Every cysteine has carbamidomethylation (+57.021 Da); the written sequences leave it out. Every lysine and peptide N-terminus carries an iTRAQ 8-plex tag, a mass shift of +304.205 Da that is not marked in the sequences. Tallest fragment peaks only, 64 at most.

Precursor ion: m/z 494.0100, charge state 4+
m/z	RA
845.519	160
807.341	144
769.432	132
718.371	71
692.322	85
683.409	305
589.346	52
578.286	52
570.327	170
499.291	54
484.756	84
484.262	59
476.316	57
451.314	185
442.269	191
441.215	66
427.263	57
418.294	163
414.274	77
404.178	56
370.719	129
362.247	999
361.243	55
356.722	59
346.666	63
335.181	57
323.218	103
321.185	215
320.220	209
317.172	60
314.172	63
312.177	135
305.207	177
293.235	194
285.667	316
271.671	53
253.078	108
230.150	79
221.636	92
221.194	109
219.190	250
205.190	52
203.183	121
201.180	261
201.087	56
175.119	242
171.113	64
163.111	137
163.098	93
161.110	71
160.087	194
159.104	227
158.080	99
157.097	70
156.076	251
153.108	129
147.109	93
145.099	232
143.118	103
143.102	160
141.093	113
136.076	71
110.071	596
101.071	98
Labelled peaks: 175.119 -> y1 +R, 312.177 -> y2 +H, 441.215 -> y3 +E, 578.286 -> y4 +H, 692.322 -> y5 +N, 346.666 -> y5^2, 807.341 -> y6 +N[Deamidated], 404.178 -> y6^2, 442.269 -> b1 +H, 221.636 -> b1^2, 570.327 -> b2 +Q, 285.667 -> b2^2, 321.185 -> b3^2 +A, 370.719 -> b4^2 +V, 427.263 -> b5^2 +L, 414.274 -> a1, 314.172 -> internal LAE, 101.071 -> imm Q, 110.071 -> imm H
Peptide: HQAVLAEIN[Deamidated]NHEHR
Chance of being right: 95%
Other candidates: none in contention
Error: -3.7 ppm; Intensity explained: 31%; Bond coverage: 11 of 13; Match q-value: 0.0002; Protein: Spectrin alpha chain (C7M84_018870, A0A3R7LUE4); Position in protein: 830-843; Precursor neutral mass: 1972.011 Da; Residues whose order the peaks leave open: A6-I8

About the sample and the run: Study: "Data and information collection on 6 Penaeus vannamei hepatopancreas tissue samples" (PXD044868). Biological source: Penaeus vannamei. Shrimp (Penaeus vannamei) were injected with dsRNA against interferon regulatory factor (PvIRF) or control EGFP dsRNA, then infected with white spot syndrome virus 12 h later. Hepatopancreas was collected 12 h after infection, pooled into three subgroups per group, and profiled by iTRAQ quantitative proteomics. Sample details: material: hepatopancreas; treatment: white spot syndrome virus infection; time: 12 h post infection. Protease used: trypsin. Instrument of acquisition: Q Exactive HF.